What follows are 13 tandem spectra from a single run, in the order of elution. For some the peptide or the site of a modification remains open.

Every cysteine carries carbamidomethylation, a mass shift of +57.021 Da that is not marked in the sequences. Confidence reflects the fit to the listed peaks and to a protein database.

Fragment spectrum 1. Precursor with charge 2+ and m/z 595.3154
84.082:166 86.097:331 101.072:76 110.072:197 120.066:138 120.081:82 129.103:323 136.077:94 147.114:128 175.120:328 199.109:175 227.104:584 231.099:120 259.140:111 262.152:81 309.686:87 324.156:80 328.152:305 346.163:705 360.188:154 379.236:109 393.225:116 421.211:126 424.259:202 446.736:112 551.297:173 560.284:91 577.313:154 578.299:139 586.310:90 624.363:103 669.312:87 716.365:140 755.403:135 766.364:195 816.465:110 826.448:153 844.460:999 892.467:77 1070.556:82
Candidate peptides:
- SPLHMAAIHGR 0.90
Monoisotopic mass: 1188.6186 Da | Species: Homo sapiens | Observed mass: 1188.616 Da | Stretches of unproven order: S1-L3, A6-G10
Peak assignments: y1 +R = 175.120, y6 = 624.363, y7 +M = 755.403, y8 +H = 892.467, y8++ = 446.736, precursor-H2O++ = 586.310, immonium L/I = 86.097, immonium H = 110.072

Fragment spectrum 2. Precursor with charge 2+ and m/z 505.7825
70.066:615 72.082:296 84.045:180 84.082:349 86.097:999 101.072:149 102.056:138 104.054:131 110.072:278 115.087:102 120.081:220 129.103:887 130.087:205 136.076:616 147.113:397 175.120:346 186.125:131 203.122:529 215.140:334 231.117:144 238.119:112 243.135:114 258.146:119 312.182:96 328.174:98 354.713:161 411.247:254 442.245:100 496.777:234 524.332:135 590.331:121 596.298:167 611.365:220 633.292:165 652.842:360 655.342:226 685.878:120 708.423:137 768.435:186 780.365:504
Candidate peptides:
- EIIHELEK 0.90
Monoisotopic mass: 1009.5444 Da | Species: Homo sapiens | Observed mass: 1009.550 Da | Stretches of unproven order: E1-I2, H4-E7
Peak assignments: y1 +K = 147.113, y5 = 655.342, y5++ = 328.174, y6 +I = 768.435, b2 +EI = 243.135, y1-H2O = 129.103, y1-NH3 = 130.087, y2-H2O = 258.146, a1 = 102.056, a2 = 215.140, precursor-H2O++ = 496.777, immonium E-H2O = 84.045, immonium K-NH3 = 84.082, immonium L/I = 86.097, immonium H = 110.072

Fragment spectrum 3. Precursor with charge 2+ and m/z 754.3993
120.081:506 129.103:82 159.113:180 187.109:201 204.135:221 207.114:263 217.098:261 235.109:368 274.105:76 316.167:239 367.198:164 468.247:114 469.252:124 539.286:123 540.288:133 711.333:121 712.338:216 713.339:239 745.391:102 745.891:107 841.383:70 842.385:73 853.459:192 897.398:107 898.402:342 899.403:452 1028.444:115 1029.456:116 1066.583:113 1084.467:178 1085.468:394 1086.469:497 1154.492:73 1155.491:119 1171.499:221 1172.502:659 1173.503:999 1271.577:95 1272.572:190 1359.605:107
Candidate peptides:
- EALQNVHEEVALR 0.60
- another sequence or form 0.40
Observed mass: 1506.784 Da
Peak assignments: y7 = 853.459, y9 +NV = 1066.583, y8-NH3++ = 468.247, precursor-H2O++ = 745.391, precursor-NH3++ = 745.891

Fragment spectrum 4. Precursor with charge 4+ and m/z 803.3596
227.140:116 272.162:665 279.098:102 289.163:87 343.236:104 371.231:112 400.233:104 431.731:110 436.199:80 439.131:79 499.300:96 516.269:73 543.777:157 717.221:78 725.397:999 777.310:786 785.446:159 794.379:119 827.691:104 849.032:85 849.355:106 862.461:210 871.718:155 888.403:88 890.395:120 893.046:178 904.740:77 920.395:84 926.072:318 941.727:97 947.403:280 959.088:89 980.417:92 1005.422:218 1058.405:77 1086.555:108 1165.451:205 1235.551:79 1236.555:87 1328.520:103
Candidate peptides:
- TGLVYDQNM[+15.9949]M[+15.9949]NHCNLWDSHHPEVPQR 0.90
Monoisotopic mass: 3209.3866 Da | Species: Homo sapiens | Observed mass: 3209.409 Da | Stretches of unproven order: T1-L3, D6-W16, S18-H19, P21-E22, P24-R26
Peak assignments: y3 +PQR = 400.233, y4 +V = 499.300, y6 +PE = 725.397, y7 +H = 862.461, y7++ = 431.731, y9 +SH = 1086.555, y9++ = 543.777, y21+++ = 893.046, y22+++ +Y = 947.403, y23+++ +V = 980.417, b3 +TGL = 272.162, b4 +V = 371.231, b16++ = 1005.422, a4 = 343.236, int YD = 279.098

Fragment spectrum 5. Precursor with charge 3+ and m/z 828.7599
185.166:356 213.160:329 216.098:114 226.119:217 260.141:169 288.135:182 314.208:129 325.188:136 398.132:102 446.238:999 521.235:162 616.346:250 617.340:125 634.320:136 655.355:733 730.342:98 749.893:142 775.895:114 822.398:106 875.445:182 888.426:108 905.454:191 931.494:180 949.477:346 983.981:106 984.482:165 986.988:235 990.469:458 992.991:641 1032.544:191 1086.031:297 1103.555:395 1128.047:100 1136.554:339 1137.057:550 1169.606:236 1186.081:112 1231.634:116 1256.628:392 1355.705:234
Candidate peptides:
- VLTWSGQEEVVSHTSQVQLSNR 0.90
Monoisotopic mass: 2483.2405 Da | Species: Homo sapiens | Observed mass: 2483.258 Da | Stretches of unproven order: V1-L2, G6-V10, S15-V17, Q18-R22
Peak assignments: y5 = 617.340, y8 +SQV = 931.494, y9 +T = 1032.544, y10 +H = 1169.606, y11 +S = 1256.628, y12 +V = 1355.705, y17++ = 949.477, y18++ +S = 992.991, y19++ +W = 1086.031, y20++ +T = 1136.554, b2 +VL = 213.160, b3 +T = 314.208, y18-H2O++ = 983.981, y18-NH3++ = 984.482, y20-NH3++ = 1128.047, a2 = 185.166, int SQ = 216.098, int TW-CO = 260.141, int TW = 288.135, y20++ iso1 = 1137.057

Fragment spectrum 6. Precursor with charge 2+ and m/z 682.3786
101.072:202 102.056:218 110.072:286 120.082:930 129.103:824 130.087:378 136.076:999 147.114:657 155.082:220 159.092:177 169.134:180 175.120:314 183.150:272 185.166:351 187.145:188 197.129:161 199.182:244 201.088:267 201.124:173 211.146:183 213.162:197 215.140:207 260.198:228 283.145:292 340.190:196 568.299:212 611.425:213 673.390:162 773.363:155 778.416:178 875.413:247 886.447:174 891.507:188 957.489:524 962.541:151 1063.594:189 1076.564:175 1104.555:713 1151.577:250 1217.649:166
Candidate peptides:
- MNREEILAFIK 0.99
Monoisotopic mass: 1362.7330 Da | Species: Homo sapiens | Observed mass: 1362.743 Da | Stretches of unproven order: M1-I6
Peak assignments: y1 +K = 147.114, y2 +I = 260.198, b6 = 773.363, b7 +L = 886.447, b8 +A = 957.489, b9 +F = 1104.555, b10 +I = 1217.649, y1-H2O = 129.103, y1-NH3 = 130.087, a9 = 1076.564, immonium E = 102.056, immonium F = 120.082

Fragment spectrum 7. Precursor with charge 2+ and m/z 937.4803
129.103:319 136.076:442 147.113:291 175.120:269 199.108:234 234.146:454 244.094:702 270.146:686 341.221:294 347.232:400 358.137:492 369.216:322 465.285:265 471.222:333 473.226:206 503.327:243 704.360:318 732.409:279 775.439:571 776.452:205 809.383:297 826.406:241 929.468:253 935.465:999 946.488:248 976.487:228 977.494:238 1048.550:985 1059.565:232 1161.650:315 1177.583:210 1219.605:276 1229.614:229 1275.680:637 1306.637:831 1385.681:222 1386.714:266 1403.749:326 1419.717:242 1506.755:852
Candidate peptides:
- NENLQNLLCGSGAGVISK 0.99
Monoisotopic mass: 1872.9364 Da | Species: Homo sapiens | Observed mass: 1872.946 Da | Stretches of unproven order: N1-E2, N6-L7, G10-V15
Peak assignments: y1 +K = 147.113, y2 +S = 234.146, y3 +I = 347.232, y9 = 775.439, y10 +C = 935.465, y11 +L = 1048.550, y13 +NL = 1275.680, y14 +Q = 1403.749, b2 +NE = 244.094, b3 +N = 358.137, b4 +L = 471.222, b7 +QNL = 826.406, y1-H2O = 129.103, y14-NH3 = 1386.714, b7-NH3 = 809.383, int NLL = 341.221

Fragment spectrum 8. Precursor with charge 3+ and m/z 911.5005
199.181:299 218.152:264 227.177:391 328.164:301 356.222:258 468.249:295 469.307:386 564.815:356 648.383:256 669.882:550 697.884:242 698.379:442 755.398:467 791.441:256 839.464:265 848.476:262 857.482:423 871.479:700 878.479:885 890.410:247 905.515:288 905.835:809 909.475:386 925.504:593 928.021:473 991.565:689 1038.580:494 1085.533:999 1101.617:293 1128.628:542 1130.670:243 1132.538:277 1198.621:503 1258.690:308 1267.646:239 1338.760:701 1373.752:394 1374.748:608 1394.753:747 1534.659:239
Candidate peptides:
- RPPSPIKFDLNEPLHLSFLQNAAK 0.90
Monoisotopic mass: 2731.4810 Da | Species: Homo sapiens | Observed mass: 2731.480 Da | Stretches of unproven order: R1-I6, K7-D9, L10-E12, P13-L14, F18-L19, Q20-A22, A23-K24
Peak assignments: y2 +AK = 218.152, y7 = 791.441, y8 +S = 878.479, y9 +L = 991.565, y10 +H = 1128.628, y10++ = 564.815, y12 +PL = 1338.760, y12++ = 669.882, b6 = 648.383, b9 +KFD = 1038.580, b12 +LNE = 1394.753, b12++ = 697.884, b15++ +PLH = 871.479, b16++ +L = 928.021, b19++ +SFL = 1101.617, y15-NH3++ = 839.464, precursor-NH3+++ = 905.835
Probable second peptide in the scan: ADQELM[+15.9949]TYSHDNIICGITSVSFSK/3 at m/z 911.43, with y4 = 468.249, y7 = 755.398, y9 = 925.504, y10 = 1085.533, y11 = 1198.621, b13 = 1534.659

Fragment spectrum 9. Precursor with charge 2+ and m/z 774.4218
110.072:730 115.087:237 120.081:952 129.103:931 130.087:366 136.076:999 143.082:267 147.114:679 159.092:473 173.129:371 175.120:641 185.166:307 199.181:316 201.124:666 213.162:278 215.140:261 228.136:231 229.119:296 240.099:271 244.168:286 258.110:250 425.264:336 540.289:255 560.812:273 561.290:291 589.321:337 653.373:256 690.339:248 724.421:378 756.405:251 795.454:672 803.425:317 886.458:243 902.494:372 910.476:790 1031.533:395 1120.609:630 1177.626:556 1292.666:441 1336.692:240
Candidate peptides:
- AALDGPLDAALDHLR 0.99
Monoisotopic mass: 1546.8104 Da | Species: Homo sapiens | Observed mass: 1546.829 Da | Stretches of unproven order: P6-L7, H13-L14
Peak assignments: y1 +R = 175.120, y3 +HL = 425.264, y4 +D = 540.289, y5 +L = 653.373, y6 +A = 724.421, y7 +A = 795.454, y8 +D = 910.476, y10 +PL = 1120.609, y10++ = 560.812, y11 +G = 1177.626, y11++ = 589.321, y12 +D = 1292.666, b2 +AA = 143.082, a2 = 115.087, int DAA = 258.110, immonium H = 110.072

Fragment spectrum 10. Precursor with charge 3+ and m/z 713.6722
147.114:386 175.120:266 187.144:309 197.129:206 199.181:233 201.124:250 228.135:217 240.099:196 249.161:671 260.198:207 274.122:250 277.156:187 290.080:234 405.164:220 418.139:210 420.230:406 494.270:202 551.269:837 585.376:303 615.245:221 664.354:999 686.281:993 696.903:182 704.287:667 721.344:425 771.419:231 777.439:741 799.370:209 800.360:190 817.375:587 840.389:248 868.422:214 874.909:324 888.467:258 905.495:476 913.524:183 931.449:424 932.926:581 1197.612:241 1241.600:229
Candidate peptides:
- EPYENAICEQQLIMCIK 0.99
Monoisotopic mass: 2137.9846 Da | Species: Homo sapiens | Observed mass: 2137.995 Da | Stretches of unproven order: E1-A6, C8-Q10
Peak assignments: y1 +K = 147.114, y2 +I = 260.198, y3 +C = 420.230, y4 +M = 551.269, y5 +I = 664.354, y6 +L = 777.439, y7 +Q = 905.495, b6 = 704.287, b7 +I = 817.375, y7-NH3 = 888.467, b5-H2O = 615.245, b6-H2O = 686.281, b7-H2O = 799.370, int IC = 274.122, int CE = 290.080, int IMC = 405.164, int CEQ = 418.139

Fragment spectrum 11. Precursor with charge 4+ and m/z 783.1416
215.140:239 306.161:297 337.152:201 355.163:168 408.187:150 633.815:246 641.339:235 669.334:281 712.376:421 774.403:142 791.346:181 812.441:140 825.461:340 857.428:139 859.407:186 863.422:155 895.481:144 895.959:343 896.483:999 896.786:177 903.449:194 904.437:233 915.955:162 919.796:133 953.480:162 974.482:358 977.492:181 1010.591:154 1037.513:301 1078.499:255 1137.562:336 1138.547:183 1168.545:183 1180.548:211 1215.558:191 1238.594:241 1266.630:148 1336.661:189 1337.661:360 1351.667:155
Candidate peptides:
- EAATAVEQEKEILLEM[+15.9949]IHSIQNSQDMR 0.90
Monoisotopic mass: 3128.5118 Da | Species: Homo sapiens | Observed mass: 3128.537 Da | Stretches of unproven order: E1-A3, A5-I12, L14-I17, S19-D25, M26-R27
Peak assignments: y2 +MR = 306.161, y9 = 1078.499, y10 +H = 1215.558, y14++ = 859.407, y15++ +L = 915.955, y23+++ = 919.796, y24+++ +T = 953.480, b4-H2O = 355.163, b11-H2O = 1168.545
Probable second peptide in the scan: LSFAHPPSAEVEAIALATLHDR/3 at m/z 782.41, with y5 = 641.339, y6 = 712.376, y7 = 825.461, b10 = 1037.513, b13 = 1336.661

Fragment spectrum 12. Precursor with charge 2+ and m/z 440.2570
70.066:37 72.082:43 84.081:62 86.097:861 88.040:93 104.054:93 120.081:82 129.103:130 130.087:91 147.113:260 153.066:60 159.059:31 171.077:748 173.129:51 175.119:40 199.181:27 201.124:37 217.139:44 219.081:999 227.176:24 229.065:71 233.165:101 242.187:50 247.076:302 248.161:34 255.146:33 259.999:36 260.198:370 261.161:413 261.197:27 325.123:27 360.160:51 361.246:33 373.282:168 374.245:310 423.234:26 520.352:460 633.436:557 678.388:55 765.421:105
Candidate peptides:
- DMIFLLK 0.99
Monoisotopic mass: 878.4936 Da | Species: Homo sapiens | Observed mass: 878.499 Da | Stretches of unproven order: D1-M2
Peak assignments: y1 +K = 147.113, y2 +L = 260.198, y3 +L = 373.282, y4 +F = 520.352, y5 +I = 633.436, b2 +DM = 247.076, b3 +I = 360.160, y1-H2O = 129.103, y1-NH3 = 130.087, y2-H2O = 242.187, b2-H2O = 229.065, a1 = 88.040, a2 = 219.081, int LL-CO = 199.181, int LL = 227.176, int IF-CO = 233.165, int IF = 261.161, int IFL = 374.245, immonium K-NH3 = 84.081, immonium L/I = 86.097, immonium M = 104.054, immonium F = 120.081

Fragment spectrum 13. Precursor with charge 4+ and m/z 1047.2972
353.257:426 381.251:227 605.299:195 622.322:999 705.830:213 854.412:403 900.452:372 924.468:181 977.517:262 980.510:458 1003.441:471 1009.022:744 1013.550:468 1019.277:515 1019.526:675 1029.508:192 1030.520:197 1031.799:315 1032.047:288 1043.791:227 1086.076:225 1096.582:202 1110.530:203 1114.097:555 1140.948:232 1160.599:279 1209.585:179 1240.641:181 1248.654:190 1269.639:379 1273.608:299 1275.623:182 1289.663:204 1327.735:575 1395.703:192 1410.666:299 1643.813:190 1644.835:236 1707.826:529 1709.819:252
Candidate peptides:
- LPGISETAMIFAGVDVTKEPIPVLPTVHYNM[+15.9949]GGIPTNYK 0.90
Monoisotopic mass: 4185.1530 Da | Species: Homo sapiens | Observed mass: 4185.160 Da | Stretches of unproven order: L1-I4, S5-M9, A12-E19, P20-I21, P22-L24, P25-V27, N30-I34, P35-K39
Peak assignments: y5 = 622.322, y10 = 1110.530, y11 +Y = 1273.608, y12 +H = 1410.666, y12++ = 705.830, y15 +PTV = 1707.826, y15++ = 854.412, y18++ +PVL = 1009.022, y20++ +PI = 1114.097, b4 = 381.251, b9 = 900.452, b10 +I = 1013.550, b11 +F = 1160.599, b19++ = 980.510, y5-NH3 = 605.299, a4 = 353.257

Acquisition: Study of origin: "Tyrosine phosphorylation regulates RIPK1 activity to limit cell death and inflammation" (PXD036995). The sample material stems from Homo sapiens. Anti-Flag immunoprecipitation of overexpressed Flag-RIPK1 from HEK293T cells, SDS-PAGE, gel band excision, reduction/alkylation, in-gel trypsin digestion; nanoLC (EASY-nLC 1000, C18, 60 min) on Orbitrap Fusion, data-dependent acquisition. Recorded for this sample: strain: HEK293T; material: cells; genotype: overexpression of Flag-tagged human RIPK1; treatment: anti-Flag pull-down of Flag-RIPK1; extract: anti-Flag immunoprecipitate, in-gel tryptic digest. Protease for the digest: trypsin. Instrument: Orbitrap Fusion, HCD.